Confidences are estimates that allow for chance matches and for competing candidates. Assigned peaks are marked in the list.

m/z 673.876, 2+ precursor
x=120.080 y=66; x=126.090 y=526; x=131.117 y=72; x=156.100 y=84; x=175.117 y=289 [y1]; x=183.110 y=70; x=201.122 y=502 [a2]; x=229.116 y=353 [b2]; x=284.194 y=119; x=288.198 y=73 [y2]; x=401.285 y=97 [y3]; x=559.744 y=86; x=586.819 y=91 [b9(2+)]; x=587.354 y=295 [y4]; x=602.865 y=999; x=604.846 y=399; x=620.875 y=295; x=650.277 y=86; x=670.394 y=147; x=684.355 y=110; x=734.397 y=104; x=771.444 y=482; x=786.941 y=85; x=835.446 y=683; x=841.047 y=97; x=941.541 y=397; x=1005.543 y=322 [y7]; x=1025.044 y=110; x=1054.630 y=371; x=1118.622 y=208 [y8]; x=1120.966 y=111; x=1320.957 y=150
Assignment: EVLK[Carboxymethyl]TMWLLR
Reliability: 65%

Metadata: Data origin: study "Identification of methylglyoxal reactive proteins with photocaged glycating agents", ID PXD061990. The material is from Homo sapiens. Enzyme used for proteolysis: trypsin. Spectra were acquired on Q Exactive.